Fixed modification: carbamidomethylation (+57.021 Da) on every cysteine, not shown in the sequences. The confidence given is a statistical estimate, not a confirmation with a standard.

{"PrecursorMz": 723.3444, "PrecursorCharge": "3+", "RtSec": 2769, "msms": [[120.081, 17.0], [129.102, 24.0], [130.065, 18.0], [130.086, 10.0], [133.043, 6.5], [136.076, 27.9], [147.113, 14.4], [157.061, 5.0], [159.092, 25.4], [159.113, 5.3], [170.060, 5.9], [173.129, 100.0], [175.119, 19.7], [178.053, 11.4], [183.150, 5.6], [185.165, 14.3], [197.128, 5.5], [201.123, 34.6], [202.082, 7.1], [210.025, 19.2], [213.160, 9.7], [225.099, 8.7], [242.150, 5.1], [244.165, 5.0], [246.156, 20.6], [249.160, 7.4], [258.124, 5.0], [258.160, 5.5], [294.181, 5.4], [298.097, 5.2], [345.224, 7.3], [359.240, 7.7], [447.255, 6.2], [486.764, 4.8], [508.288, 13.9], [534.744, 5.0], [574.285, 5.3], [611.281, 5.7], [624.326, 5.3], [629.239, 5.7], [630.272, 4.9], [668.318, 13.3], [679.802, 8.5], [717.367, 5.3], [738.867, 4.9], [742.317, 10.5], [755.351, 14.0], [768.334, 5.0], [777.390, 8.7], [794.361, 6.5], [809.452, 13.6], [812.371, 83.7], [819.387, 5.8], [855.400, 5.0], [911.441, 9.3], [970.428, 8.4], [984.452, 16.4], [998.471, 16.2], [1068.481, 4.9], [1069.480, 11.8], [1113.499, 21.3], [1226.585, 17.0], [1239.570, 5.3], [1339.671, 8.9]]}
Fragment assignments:
* 173.129 = a2
* 812.371 = y7
* 201.123 = b2
* 136.076 = imm Y
* 1113.499 = y10
* 246.156 = y2
* 175.119 = y1
* 1226.585 = y11
* 984.452 = y17(2+)
* 998.471 = y9
* 755.351 = y6
* 508.288 = y4
* 668.318 = y5
* 911.441 = y8
* 1339.671 = y12
* 345.224 = y3
* 794.361 = y7-H2O
* 133.043 = imm C(cam)
* 1239.570 = b11-H2O
* 298.097 = CH internal
* 738.867 = y13(2+)
Peptide call: SLTTECHLLDSVGSCYVAR
Match confidence: 99%
Monoisotopic mass: 2167.0038 Da
Precursor error: +3.5 ppm
Matched intensity: 54%
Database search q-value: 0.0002
Taxon: Homo sapiens
Residues the ladder does not order: S1-L2, T3-C6

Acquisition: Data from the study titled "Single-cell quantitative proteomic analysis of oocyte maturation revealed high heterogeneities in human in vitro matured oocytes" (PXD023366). Sample origin: Homo sapiens. Sample conditions: material: oocyte (single cell); time: metaphase II; treatment: in vivo maturation. Protease for the digest: trypsin. MS/MS on Q Exactive HF, fragmentation by HCD.